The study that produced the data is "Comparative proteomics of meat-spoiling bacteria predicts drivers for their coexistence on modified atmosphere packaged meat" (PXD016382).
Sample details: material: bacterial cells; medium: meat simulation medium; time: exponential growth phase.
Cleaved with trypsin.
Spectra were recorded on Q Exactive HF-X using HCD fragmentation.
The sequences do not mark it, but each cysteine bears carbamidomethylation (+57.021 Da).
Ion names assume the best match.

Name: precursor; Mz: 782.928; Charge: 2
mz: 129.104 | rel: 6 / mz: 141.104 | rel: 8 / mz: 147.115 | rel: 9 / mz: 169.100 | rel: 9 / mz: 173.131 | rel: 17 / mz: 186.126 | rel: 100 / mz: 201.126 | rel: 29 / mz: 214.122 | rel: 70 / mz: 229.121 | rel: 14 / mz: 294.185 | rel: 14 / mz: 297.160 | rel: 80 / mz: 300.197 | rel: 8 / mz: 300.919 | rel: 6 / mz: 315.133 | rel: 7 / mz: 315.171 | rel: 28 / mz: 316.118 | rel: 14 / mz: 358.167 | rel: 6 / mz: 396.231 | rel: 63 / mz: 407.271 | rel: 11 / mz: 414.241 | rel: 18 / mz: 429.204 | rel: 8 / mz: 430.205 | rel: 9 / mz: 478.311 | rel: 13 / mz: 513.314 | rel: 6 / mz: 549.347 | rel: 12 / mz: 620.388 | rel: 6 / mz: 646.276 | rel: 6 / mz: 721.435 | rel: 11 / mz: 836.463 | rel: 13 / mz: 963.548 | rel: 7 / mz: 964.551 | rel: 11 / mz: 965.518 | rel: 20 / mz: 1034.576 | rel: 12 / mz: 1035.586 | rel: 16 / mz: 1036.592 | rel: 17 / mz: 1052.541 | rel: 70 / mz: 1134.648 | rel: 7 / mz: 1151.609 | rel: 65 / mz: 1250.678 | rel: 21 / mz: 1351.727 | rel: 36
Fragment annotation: 147.115 is y1 +K, 294.185 is y2 +F, 407.271 is y3 +L, 478.311 is y4 +A, 549.347 is y5 +A, 620.388 is y6 +A, 721.435 is y7 +T, 836.463 is y8 +D, 1052.541 is y10 +SE, 1151.609 is y11 +V, 1250.678 is y12 +V, 1351.727 is y13 +T, 214.122 is b2 +NV, 315.171 is b3 +T, 414.241 is b4 +V, 513.314 is b5 +V, 129.104 is y1-H2O, 297.160 is b3-H2O, 396.231 is b4-H2O, 186.126 is a2, 173.131 is int VT-CO, 201.126 is int VT, 300.197 is int VTV
Possible sequences: {"NVTVVSEDTAAALFK": 0.99}
Theoretical neutral mass: 1563.8144 Da | Explained intensity: 80% | Backbone bonds with an ion: 12 of 14 | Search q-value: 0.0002 | Source protein: ABC transporter permease (CKN69_05960, A0A5F0MUJ3) | Species: Carnobacterium divergens | Order not fixed by the main ion series: N1-V2, S6-E7